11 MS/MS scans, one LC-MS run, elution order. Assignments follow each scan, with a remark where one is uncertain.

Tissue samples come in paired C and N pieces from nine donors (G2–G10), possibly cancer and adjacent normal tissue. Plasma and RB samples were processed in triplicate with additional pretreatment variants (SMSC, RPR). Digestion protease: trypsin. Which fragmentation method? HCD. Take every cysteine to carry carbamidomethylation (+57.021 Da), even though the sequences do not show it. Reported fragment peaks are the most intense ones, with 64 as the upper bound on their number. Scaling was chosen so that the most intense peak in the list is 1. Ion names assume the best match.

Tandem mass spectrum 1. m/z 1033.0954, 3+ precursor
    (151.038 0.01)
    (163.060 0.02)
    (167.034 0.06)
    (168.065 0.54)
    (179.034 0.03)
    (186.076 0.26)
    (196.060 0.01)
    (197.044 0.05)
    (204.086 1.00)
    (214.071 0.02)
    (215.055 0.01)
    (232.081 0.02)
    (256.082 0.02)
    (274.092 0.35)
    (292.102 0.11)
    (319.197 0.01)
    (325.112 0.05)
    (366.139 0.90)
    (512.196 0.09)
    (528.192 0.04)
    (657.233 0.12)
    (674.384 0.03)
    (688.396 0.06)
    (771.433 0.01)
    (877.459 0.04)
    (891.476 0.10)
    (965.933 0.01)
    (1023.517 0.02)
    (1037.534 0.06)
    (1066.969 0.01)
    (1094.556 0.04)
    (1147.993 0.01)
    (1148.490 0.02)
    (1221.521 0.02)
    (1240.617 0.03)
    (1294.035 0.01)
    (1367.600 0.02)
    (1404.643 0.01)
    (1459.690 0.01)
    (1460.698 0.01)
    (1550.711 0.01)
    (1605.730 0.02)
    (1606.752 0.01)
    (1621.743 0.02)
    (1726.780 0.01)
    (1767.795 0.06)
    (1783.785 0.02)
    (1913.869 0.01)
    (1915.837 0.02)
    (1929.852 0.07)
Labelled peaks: none made
Likeliest peptide: unidentified

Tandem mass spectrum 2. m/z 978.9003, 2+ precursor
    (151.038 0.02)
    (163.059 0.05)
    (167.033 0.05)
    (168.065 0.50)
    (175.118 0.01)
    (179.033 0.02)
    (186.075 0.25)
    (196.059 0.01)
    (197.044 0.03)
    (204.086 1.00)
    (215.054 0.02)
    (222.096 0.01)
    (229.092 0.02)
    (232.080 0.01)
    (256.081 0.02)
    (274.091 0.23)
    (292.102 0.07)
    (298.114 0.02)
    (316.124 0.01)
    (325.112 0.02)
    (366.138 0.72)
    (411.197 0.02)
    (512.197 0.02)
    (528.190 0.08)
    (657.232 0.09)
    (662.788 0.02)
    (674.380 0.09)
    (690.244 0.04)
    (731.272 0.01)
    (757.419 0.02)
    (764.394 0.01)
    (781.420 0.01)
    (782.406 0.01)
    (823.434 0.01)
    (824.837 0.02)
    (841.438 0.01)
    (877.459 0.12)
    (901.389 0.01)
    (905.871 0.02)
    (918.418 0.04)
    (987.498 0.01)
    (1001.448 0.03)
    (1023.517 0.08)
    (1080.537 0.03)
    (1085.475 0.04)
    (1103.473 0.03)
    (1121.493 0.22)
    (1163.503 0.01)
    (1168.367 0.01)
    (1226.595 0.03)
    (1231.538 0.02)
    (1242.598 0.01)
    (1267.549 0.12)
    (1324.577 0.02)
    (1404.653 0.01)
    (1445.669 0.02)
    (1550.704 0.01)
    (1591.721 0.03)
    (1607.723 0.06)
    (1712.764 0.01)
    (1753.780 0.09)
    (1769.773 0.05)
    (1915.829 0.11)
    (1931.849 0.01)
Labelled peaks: 168.07: HexNAc-2H2O, 175.12: y1, 186.08: HexNAc-H2O, 204.09: HexNAc, 229.09: b2, 366.14: HexHexNAc, 512.20: HexHexNAcFuc, 528.19: Hex2HexNAc, 662.79: Y2^2+, 824.84: Y4^2+, 905.87: Y5^2+, 918.42: Y0, 1121.49: Y1, 1267.55: Y1+Fuc, 1324.58: Y2
Likeliest peptide: NNTNNWR with an N-glycan of about 1038 Da, composition not settled
Certainty: 90%
Also possible: none

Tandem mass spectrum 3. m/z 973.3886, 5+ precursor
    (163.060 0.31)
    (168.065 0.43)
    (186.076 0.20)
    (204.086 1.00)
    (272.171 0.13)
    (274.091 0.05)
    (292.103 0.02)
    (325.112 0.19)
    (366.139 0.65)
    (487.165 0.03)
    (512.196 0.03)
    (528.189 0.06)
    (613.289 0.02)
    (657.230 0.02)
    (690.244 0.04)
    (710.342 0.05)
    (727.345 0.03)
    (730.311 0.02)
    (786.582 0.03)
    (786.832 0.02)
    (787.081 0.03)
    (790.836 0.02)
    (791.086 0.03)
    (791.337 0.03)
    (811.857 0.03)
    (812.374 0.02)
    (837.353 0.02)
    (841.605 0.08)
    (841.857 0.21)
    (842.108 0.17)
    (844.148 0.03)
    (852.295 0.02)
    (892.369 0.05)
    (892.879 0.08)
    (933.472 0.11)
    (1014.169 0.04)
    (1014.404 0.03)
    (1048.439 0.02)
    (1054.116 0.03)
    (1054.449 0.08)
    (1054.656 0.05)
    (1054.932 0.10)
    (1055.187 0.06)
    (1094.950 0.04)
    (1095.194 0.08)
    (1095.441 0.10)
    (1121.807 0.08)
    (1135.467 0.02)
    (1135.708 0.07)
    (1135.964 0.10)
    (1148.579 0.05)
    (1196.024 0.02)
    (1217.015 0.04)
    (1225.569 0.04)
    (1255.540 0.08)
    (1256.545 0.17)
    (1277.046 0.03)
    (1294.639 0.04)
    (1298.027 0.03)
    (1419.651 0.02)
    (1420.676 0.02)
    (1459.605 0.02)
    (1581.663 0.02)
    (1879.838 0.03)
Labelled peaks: none made
Likeliest peptide: no reliable match

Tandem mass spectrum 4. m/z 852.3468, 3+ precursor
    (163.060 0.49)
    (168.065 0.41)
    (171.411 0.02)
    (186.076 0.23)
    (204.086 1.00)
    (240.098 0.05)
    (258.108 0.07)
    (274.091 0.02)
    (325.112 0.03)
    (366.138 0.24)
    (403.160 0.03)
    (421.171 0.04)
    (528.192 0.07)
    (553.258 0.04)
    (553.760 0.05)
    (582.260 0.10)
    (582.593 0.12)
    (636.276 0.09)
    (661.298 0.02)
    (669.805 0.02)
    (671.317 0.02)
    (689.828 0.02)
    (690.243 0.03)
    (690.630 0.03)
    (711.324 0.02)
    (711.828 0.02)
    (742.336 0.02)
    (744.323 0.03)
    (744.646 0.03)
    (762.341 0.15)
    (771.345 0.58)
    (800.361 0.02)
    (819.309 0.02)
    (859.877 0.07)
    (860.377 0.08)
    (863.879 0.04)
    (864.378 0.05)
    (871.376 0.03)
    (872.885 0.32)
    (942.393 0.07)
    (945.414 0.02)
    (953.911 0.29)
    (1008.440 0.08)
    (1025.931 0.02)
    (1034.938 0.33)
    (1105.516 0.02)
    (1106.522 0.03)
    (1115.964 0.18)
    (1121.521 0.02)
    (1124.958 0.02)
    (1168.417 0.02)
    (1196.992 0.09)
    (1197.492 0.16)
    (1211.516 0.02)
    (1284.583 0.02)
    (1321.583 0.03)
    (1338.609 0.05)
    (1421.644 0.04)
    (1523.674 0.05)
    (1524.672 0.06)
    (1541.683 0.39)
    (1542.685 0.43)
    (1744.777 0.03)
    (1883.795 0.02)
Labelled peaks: 168.07: HexNAc-2H2O, 186.08: HexNAc-H2O, 204.09: HexNAc, 240.10: b2-H2O, 258.11: b2, 366.14: HexHexNAc, 403.16: b3-H2O, 421.17: b3, 528.19: Hex2HexNAc, 582.26: Y2^3+, 582.59: Y2^3+ 13C, 636.28: Y3^3+, 669.81: Y0^2+, 671.32: b5, 744.32: Y5^3+, 771.35: Y1^2+, 800.36: b6, 872.89: Y2^2+, 953.91: Y3^2+, 1034.94: Y4^2+, 1115.96: Y5^2+, 1338.61: Y0, 1541.68: Y1, 1542.69: Y1 13C, 1744.78: Y2
Likeliest peptide: EQYIHEN(+1216.42)YSR
Certainty: 90%
Also possible: none

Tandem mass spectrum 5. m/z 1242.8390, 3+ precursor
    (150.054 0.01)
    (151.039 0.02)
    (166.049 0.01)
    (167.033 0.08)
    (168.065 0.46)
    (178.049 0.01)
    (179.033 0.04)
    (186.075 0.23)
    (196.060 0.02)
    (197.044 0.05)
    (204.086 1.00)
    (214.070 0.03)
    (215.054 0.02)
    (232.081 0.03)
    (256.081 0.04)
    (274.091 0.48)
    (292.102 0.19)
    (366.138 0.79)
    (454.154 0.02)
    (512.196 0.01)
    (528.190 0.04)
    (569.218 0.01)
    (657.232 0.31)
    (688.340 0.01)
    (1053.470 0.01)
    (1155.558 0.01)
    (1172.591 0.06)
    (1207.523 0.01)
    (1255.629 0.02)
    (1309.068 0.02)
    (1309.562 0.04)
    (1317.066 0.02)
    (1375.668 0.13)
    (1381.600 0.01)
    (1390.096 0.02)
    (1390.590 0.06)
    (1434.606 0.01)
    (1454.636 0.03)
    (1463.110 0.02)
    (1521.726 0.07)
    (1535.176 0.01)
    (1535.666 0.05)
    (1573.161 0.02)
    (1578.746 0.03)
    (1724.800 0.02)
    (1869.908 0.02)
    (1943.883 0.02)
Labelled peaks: none made
Likeliest peptide: no reliable match

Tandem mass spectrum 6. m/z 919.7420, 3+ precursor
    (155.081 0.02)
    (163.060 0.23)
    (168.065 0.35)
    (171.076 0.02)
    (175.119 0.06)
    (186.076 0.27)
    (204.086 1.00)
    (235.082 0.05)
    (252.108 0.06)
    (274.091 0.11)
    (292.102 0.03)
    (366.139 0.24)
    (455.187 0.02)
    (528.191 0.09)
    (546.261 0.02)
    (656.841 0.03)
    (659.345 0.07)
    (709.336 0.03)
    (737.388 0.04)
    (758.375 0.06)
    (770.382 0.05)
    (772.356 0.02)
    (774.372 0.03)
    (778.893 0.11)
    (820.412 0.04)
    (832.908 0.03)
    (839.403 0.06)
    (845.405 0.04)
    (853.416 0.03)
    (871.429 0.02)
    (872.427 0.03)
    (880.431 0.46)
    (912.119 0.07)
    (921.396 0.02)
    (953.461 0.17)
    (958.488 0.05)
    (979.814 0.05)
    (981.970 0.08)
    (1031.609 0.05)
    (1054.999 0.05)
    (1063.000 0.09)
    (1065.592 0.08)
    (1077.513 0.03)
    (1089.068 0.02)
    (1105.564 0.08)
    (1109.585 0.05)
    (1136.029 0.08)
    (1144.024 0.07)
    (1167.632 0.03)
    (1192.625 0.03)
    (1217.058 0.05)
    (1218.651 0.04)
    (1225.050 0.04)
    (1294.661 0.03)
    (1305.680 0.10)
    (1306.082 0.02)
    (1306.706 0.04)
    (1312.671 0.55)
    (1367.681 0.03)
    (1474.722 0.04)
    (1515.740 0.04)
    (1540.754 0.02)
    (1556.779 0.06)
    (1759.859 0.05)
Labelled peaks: 168.07: HexNAc-2H2O, 175.12: y1, 186.08: HexNAc-H2O, 204.09: HexNAc, 235.08: b2-NH3, 252.11: b2, 366.14: HexHexNAc, 528.19: Hex2HexNAc, 546.26: y4, 659.35: y5, 774.37: y6, 778.89: Y0^2+, 845.41: y7, 880.43: b8-H2O, 953.46: Y1+Fuc^2+, 958.49: y8, 981.97: Y2^2+, 1055.00: Y2+Fuc^2+, 1063.00: Y3^2+, 1105.56: y9, 1144.02: Y4^2+, 1218.65: y10, 1225.05: Y5^2+, 1305.68: y11, 1556.78: Y0, 1759.86: Y1
Likeliest peptide: NHSIFLADINQER with an N-glycan of about 1200 Da, composition not settled
Certainty: 90%
Also possible: none

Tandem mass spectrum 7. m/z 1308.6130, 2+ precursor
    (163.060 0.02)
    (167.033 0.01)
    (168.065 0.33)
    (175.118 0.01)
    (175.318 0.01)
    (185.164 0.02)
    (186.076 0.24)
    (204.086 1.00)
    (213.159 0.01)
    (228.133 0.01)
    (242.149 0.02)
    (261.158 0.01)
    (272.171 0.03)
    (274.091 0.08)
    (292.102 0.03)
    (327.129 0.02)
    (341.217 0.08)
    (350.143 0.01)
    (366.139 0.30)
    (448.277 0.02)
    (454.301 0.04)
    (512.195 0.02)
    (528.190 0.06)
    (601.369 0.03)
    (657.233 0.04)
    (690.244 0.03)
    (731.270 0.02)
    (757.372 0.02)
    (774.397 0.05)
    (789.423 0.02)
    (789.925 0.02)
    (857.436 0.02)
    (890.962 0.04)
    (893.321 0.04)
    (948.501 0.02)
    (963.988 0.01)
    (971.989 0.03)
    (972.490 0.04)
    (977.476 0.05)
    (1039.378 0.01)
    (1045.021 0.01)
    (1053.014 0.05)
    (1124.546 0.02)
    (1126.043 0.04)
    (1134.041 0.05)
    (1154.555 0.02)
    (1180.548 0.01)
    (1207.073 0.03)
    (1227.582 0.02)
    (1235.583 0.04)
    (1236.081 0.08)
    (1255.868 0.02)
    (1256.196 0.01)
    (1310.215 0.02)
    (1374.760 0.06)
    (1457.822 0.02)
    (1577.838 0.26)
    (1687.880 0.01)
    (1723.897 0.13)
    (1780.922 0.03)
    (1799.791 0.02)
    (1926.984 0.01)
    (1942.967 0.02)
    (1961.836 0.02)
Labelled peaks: 168.07: HexNAc-2H2O, 185.16: a2, 186.08: HexNAc-H2O, 204.09: HexNAc, 213.16: b2, 228.13: int. VQ, 242.15: int. QL, 261.16: int. LF, 327.13: int. PND, 341.22: b3, 366.14: HexHexNAc, 448.28: y4, 454.30: b4, 512.20: HexHexNAcFuc, 528.19: Hex2HexNAc, 601.37: b5, 757.37: y7-NH3, 774.40: y7, 789.42: Y1^2+, 789.93: Y1^2+ 13C, 890.96: Y2^2+, 963.99: Y2+Fuc^2+, 971.99: Y3^2+, 972.49: Y3^2+ 13C, 1053.01: Y4^2+, 1134.04: Y5^2+, 1374.76: Y0, 1577.84: Y1, 1723.90: Y1+Fuc, 1780.92: Y2, 1926.98: Y2+Fuc, 1942.97: Y3
Likeliest peptide: LVQLFPNDTSLK carrying about 1241 Da of N-glycan of unsettled composition
Certainty: 90%
Also possible: none

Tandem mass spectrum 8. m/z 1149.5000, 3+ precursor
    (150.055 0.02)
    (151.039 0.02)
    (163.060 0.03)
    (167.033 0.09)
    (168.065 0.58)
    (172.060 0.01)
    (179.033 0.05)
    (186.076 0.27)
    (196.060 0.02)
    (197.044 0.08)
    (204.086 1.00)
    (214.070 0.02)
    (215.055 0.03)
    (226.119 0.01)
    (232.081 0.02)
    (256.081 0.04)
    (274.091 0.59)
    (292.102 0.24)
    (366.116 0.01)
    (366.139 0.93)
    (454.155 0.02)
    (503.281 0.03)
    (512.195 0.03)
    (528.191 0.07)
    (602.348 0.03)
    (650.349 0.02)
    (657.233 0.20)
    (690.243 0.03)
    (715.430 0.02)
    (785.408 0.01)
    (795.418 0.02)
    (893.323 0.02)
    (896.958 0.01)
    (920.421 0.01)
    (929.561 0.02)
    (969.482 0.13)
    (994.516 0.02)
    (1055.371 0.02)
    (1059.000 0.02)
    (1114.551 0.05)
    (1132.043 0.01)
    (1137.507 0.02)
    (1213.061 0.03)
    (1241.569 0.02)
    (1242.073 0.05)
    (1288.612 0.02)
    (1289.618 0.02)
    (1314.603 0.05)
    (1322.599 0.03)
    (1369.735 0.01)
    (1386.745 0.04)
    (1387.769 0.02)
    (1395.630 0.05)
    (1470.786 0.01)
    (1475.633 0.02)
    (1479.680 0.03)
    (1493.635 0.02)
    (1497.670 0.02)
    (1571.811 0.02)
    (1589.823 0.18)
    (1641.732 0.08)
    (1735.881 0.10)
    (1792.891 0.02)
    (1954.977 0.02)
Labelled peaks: 168.07: HexNAc-2H2O, 186.08: HexNAc-H2O, 204.09: HexNAc, 274.09: NeuAc-H2O, 292.10: NeuAc, 366.14: HexHexNAc, 503.28: y4, 512.20: HexHexNAcFuc, 528.19: Hex2HexNAc, 602.35: y5, 657.23: HexHexNAcNeuAc, 715.43: y6, 785.41: b7, 795.42: Y1^2+, 896.96: Y2^2+, 929.56: y8, 1059.00: Y4^2+, 1386.75: Y0, 1589.82: Y1, 1735.88: Y1+Fuc, 1792.89: Y2
Likeliest peptide: EVN(+2059.73)DTLLVNELK
Certainty: 90%
Also possible: none

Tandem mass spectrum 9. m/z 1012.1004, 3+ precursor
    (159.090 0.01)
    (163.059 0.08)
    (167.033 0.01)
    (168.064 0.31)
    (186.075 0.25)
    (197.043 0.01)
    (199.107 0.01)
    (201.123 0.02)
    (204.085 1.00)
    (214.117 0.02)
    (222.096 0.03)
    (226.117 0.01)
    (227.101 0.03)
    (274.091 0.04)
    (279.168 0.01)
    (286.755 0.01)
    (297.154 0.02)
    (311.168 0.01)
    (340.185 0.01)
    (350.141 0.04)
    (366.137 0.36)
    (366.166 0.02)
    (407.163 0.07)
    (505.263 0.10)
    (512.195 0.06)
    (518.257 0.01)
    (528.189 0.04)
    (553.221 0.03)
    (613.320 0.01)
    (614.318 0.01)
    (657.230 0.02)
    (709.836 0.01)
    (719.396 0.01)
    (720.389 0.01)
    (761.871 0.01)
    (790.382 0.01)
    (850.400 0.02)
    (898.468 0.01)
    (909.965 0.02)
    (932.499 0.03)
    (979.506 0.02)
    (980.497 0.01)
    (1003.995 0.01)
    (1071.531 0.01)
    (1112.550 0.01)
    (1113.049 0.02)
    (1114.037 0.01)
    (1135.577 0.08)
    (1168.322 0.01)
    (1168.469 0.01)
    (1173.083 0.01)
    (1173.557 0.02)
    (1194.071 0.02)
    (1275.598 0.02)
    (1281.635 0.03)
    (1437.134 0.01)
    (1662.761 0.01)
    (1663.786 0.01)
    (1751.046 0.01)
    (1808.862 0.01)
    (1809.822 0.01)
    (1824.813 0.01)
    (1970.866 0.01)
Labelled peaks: 168.06: HexNAc-2H2O, 186.08: HexNAc-H2O, 199.11: int. PE-CO, 201.12: int. VT, 204.09: HexNAc, 214.12: b2, 227.10: int. PE, 279.17: y2, 297.15: b3-H2O, 340.19: int. LPE, 366.14: HexHexNAc, 505.26: y4, 512.20: HexHexNAcFuc, 528.19: Hex2HexNAc, 719.40: y6, 932.50: Y0, 1135.58: Y1, 1281.64: Y1+Fuc, 1662.76: Y4, 1824.81: Y5
Likeliest peptide: NVTLPEIF carrying about 2102 Da of N-glycan of unsettled composition
Certainty: 90%
Also possible: none

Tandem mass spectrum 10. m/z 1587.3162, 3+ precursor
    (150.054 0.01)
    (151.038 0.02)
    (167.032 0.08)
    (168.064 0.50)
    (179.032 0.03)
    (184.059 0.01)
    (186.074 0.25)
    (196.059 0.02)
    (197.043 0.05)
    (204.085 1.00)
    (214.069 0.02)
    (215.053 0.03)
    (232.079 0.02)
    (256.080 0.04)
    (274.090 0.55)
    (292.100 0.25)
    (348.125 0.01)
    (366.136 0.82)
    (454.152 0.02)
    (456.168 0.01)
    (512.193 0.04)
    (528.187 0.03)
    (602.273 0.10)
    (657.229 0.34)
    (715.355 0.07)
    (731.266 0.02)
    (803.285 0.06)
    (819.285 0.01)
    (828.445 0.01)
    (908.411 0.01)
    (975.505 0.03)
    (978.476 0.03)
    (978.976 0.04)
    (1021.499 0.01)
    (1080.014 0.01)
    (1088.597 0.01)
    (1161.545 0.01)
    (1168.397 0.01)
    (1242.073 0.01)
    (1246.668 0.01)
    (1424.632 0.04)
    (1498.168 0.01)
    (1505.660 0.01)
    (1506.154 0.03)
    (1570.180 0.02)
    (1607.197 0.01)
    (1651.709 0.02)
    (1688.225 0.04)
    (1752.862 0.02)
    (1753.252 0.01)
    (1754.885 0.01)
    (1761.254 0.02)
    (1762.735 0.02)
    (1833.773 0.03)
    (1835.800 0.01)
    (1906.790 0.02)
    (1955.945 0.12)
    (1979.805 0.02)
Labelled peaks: 168.06: HexNAc-2H2O, 186.07: HexNAc-H2O, 204.09: HexNAc, 274.09: NeuAc-H2O, 292.10: NeuAc, 366.14: HexHexNAc, 456.17: int. PDQD, 512.19: HexHexNAcFuc, 528.19: Hex2HexNAc, 602.27: y5, 657.23: HexHexNAcNeuAc, 715.36: y6, 828.45: y7, 908.41: b9-NH3, 975.51: y8, 978.48: Y1^2+, 978.98: Y1^2+ 13C, 1021.50: b10-NH3, 1080.01: Y2^2+, 1088.60: y9, 1242.07: Y4^2+, 1246.67: y11, 1752.86: Y0, 1955.95: Y1
Likeliest peptide: YTGN(+3007.06)ASALFILPDQDK
Certainty: 90%
Also possible: none

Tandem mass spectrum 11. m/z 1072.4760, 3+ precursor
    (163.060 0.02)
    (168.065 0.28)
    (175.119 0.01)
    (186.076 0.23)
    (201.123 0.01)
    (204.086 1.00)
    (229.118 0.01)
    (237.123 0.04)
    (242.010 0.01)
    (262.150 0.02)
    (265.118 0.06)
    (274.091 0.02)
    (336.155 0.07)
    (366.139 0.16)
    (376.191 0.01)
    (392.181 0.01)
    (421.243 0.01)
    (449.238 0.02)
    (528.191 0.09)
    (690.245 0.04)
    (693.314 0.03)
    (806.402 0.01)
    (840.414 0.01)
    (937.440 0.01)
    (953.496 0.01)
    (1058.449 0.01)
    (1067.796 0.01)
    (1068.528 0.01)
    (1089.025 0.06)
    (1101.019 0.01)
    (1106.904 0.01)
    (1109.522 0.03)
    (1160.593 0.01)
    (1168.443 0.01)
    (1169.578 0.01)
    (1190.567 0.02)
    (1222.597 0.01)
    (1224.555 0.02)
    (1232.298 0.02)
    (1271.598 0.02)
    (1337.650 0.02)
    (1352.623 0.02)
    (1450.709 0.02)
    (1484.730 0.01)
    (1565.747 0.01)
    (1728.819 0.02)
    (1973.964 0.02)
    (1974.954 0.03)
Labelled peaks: 168.07: HexNAc-2H2O, 175.12: y1, 186.08: HexNAc-H2O, 201.12: int. DL-CO, 204.09: HexNAc, 229.12: int. DL, 237.12: a2, 262.15: y2, 265.12: b2, 336.16: b3, 366.14: HexHexNAc, 376.19: y3, 392.18: int. IYD, 421.24: a4, 449.24: b4, 528.19: Hex2HexNAc, 840.41: b7, 953.50: b8, 1068.53: b9, 1089.03: Y1^2+, 1169.58: b10, 1190.57: Y2^2+, 1222.60: b11-H2O, 1271.60: Y3^2+, 1352.62: Y4^2+, 1484.73: b13, 1973.96: Y0, 1974.95: Y0 13C
Likeliest peptide: TYAIYDLLDTAMINNSR plus an N-glycan near 1241 Da; its composition is open
Certainty: 90%
Also possible: none